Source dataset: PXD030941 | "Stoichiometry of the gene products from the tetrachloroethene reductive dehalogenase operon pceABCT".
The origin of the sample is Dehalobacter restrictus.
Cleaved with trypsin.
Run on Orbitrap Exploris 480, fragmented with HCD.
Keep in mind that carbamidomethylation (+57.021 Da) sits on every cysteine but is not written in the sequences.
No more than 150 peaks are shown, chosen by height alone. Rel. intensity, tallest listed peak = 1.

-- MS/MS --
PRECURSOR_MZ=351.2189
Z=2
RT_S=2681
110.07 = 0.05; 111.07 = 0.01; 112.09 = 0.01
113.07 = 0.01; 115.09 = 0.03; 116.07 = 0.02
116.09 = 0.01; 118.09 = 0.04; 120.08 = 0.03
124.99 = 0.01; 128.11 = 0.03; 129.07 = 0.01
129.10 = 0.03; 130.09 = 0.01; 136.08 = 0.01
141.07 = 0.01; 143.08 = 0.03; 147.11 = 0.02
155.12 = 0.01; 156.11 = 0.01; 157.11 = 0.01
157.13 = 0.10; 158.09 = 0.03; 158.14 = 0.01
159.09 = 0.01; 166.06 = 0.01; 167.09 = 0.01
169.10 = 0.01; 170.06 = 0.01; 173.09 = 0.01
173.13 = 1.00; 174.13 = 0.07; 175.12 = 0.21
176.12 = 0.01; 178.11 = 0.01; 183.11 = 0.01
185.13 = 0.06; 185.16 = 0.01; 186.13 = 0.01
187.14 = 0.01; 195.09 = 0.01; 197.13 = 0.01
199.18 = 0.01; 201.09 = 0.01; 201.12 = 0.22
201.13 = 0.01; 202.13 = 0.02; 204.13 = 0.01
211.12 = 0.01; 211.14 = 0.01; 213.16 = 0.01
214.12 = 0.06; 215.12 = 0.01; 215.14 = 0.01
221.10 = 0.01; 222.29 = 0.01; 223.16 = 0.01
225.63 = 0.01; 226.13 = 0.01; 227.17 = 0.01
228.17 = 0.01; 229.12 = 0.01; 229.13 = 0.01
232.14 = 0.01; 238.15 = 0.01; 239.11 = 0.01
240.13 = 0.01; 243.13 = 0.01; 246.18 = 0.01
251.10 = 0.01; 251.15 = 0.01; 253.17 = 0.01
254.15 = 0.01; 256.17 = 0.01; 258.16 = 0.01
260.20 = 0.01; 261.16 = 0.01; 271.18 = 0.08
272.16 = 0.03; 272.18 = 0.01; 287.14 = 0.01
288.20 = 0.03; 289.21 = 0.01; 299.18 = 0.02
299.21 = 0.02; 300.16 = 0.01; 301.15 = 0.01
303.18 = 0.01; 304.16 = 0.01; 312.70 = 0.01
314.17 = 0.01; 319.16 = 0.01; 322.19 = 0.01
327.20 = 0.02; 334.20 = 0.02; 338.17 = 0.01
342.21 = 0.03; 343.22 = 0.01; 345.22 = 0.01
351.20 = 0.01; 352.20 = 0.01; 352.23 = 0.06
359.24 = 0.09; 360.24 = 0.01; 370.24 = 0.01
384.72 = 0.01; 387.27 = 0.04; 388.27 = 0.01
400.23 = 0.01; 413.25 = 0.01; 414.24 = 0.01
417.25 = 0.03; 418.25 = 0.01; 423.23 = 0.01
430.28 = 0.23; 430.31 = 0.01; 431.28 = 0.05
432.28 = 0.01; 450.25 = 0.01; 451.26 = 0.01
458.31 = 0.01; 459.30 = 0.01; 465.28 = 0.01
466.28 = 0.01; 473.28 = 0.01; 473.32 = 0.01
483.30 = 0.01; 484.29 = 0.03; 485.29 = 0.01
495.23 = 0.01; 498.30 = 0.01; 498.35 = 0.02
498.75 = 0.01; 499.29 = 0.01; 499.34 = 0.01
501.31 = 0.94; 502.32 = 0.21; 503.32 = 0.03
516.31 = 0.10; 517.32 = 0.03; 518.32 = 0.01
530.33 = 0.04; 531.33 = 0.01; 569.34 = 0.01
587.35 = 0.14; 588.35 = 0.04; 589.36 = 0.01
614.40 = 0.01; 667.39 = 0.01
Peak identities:
y1 175.12
y2 288.20
y3 359.24
y4 430.28
y5 501.31
y6 614.40
b2 201.12
b3 272.16
b5 414.24
y1-H2O 157.11
y1-NH3 158.09
y2-NH3 271.18
y4-NH3 413.25
y5-NH3 484.29
b2-H2O 183.11
b3-H2O 254.15
a2 173.13
prec-H2O^2 342.21
AA-CO internal 115.09
AA internal 143.08
LA-CO internal 157.13
LA internal 185.13
AAA internal 214.12
LAA internal 256.17
LAAA internal 327.20
R-NH3 immonium 112.09
AA-CO internal M+1 116.09
LA-CO internal M+1 158.14
a2 M+1 174.13
y1 M+1 176.12
LA internal M+1 186.13
b2 M+1 202.13
AAA internal M+1 215.12
y2-NH3 M+1 272.18
y2 M+1 289.21
y3 M+1 360.24
y4 M+1 431.28
y4 M+2 432.28
y5-NH3 M+1 485.29
y5 M+1 502.32
y5 M+2 503.32
Peptide: SLAAAIR
Probability correct: 99%
Also possible: none close
Chemical formula: C30H56N10O9 | Calculated mass: 700.4232 Da | Explained intensity: 73% | Backbone bonds with an ion: 6 of 6 | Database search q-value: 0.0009 | Protein: PilT/PilU family type 4a pilus ATPase (GQ588_06160, A0A857DG41) | Location: 94-100 | Species: Dehalobacter restrictus | Stretches of unproven order: none